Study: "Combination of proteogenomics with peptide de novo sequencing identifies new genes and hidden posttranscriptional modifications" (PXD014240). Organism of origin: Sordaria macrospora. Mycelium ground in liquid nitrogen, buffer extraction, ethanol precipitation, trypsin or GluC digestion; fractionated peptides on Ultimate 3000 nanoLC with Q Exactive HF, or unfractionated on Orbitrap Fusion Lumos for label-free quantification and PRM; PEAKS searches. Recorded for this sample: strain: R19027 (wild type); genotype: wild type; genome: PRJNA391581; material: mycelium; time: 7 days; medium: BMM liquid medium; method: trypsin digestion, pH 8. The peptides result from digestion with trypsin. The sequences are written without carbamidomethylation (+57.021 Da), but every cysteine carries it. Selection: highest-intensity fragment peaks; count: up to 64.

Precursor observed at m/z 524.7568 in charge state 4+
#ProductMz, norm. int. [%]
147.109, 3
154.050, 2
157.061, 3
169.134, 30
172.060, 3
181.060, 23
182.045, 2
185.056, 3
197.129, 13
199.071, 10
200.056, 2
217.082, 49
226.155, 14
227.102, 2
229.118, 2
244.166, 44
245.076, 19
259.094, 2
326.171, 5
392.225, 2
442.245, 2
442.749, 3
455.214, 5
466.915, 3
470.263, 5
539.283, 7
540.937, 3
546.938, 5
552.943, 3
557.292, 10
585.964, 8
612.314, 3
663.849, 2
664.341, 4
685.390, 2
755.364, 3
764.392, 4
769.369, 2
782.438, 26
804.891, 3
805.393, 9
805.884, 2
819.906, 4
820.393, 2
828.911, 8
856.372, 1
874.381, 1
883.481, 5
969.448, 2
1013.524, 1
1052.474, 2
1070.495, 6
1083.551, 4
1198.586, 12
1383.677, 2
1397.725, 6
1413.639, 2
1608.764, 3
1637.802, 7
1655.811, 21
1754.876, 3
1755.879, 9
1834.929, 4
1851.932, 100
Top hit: DEPVEEAKDAETPKSPEPK, very high, 99%
Modified residues: none
Chemical formula: C89H142N22O36
Theoretical neutral mass: 2094.9957 Da
Taxon: Sordaria macrospora
Measured neutral mass: 2094.998 Da
Order not fixed by the main ion series: D1-E2, A10-E11, P16-E17, P18-K19
Fragment matches:
| m/z | ion |
|---|---|
| 244.166 | y2 |
| 470.263 | y4 |
| 557.292 | y5 |
| 685.390 | y6 |
| 782.438 | y7 |
| 883.481 | y8 |
| 442.245 | y8^2 |
| 1083.551 | y10 |
| 1198.586 | y11 |
| 663.849 | y12^2 |
| 1397.725 | y13 |
| 1655.811 | y15 |
| 1754.876 | y16 |
| 1851.932 | y17 |
| 245.076 | b2 |
| 226.155 | y2-H2O |
| 539.283 | y5-H2O |
| 755.364 | y14-NH3^2 |
| 1637.802 | y15-H2O |
| 819.906 | y15-NH3^2 |
| 1834.929 | y17-NH3 |
| 1608.764 | b15-H2O |
| 217.082 | a2 |
| 169.134 | internal PV-CO |
| 197.129 | internal PV |
| 227.102 | internal EP |
| 229.118 | internal VE |
| 259.094 | internal EE |
| 326.171 | internal EPV |
| 455.214 | internal EPVE |